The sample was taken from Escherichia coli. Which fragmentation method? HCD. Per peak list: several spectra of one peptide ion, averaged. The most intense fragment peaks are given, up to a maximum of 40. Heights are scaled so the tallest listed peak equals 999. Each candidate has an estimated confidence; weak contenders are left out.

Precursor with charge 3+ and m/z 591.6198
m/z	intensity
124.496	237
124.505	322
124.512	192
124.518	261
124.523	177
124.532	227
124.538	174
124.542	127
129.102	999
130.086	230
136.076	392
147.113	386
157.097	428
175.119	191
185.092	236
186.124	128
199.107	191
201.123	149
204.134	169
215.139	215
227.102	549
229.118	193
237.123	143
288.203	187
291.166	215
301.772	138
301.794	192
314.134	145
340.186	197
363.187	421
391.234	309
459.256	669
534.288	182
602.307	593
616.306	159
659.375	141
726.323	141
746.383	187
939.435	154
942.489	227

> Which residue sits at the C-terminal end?
The residue is lysine (K).

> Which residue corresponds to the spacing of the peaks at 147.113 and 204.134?
With a residue mass of 57.021, glycine (G) matches the gap of 57.021.

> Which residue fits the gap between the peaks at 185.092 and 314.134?
That is a gap of 129.042, so it matches glutamate (E) (residue mass 129.043).

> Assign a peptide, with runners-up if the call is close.
SPELDSHGQYSLPASGK
Confidence in the match: almost certain

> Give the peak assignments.
147.113 is y1+ | 204.134 is y2+ | 291.166 is y3+ | 459.256 is y5+ | 659.375 is y7+ | 616.306 is y12++ | 185.092 is b2+ | 314.134 is b3+ | 129.102 is y1-H2O+ | 130.086 is y1-NH3+ | 186.124 is y2-H2O+ | 157.097 is a2+ | 340.186 is internal PEL | 136.076 is imm(Y)